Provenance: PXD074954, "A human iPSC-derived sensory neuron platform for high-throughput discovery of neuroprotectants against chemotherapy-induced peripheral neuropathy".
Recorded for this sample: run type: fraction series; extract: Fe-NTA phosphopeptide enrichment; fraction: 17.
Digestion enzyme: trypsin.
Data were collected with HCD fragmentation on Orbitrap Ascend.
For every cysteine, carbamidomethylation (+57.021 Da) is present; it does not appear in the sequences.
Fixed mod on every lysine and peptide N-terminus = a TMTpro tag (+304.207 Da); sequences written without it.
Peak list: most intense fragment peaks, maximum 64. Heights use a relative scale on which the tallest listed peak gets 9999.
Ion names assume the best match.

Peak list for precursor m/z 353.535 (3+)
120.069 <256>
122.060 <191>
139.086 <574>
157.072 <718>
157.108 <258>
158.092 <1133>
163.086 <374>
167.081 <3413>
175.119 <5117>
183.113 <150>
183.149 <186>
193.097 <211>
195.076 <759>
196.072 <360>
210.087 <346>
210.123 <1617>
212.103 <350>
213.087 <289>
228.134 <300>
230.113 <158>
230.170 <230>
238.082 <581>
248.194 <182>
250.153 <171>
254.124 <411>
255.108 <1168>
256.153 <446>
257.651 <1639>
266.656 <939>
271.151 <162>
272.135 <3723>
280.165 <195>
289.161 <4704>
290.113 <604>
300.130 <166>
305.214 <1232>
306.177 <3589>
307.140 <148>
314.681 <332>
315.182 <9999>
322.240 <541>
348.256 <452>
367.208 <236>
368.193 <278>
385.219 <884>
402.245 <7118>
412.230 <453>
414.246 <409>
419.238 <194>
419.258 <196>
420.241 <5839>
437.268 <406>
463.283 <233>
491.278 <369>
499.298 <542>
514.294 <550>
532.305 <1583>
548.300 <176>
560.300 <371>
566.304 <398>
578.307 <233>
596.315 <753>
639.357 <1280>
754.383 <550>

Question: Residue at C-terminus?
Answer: That is arginine (R).

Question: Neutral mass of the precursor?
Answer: 1057.583 Da, i.e. (m/z − 1.00728) × 3.

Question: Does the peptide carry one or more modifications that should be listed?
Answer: Yes, the peptide bears dehydration on S3.

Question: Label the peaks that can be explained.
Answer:
- 139.086: S[Dehydrated]P-CO internal
- 157.108: y1-H2O
- 158.092: y1-NH3
- 167.081: S[Dehydrated]P internal
- 175.119: y1
- 228.134: IN internal
- 250.153: y4^2
- 271.151: y2-H2O
- 272.135: y2-NH3
- 280.165: S[Dehydrated]PI internal
- 289.161: y2
- 305.214: whole tag
- 385.219: y3-NH3
- 402.245: y3
- 420.241: b1
- 463.283: a2
- 491.278: b2
- 499.298: y4
- 532.305: a3
- 560.300: b3
- 639.357: y6

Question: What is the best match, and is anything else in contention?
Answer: DAS[Dehydrated]PINR (90%)

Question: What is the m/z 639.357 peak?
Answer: m/z 639.357 is y6: the last 6 residues (ASPINR), charge 1+.

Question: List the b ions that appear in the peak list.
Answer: b1, b2 and b3.